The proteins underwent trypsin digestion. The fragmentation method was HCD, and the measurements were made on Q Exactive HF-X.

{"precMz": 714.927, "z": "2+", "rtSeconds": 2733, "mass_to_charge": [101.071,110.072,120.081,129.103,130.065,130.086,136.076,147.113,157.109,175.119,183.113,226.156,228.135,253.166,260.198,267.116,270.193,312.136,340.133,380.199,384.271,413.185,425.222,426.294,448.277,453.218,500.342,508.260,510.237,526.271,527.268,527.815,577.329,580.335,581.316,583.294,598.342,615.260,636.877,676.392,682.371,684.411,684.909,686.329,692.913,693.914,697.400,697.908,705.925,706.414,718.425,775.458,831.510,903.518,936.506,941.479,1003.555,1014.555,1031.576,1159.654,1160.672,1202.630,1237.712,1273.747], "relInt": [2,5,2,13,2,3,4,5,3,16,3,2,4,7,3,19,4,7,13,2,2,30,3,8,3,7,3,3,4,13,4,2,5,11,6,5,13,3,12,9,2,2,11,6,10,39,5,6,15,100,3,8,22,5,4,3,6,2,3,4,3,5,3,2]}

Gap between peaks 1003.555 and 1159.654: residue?
The two peaks differ by 156.099; this matches arginine (R), residue mass 156.101.

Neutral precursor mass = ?
The m/z less the proton mass (1.00728), all multiplied by 2, is 1427.839 Da.

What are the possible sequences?
LRRGDLPFVVTR
Probability: 99%
Alternatives: -

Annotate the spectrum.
{"immonium F": 120.081, "y1-H2O": 157.109, "y1": 175.119, "b2-NH3": 253.166, "b2": 270.193, "b3": 426.294, "b9 2+": 527.815, "y10 2+": 580.335, "b5-NH3": 581.316, "b5": 598.342, "p-H2O 2+": 705.925, "p-NH3 2+": 706.414, "y6": 718.425, "y7": 831.510, "y9": 1003.555, "y10": 1159.654, "b11-NH3": 1237.712}

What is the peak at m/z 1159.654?
Peak m/z 1159.654 -> y10: the last 10 residues (RGDLPFVVTR), charge 1+.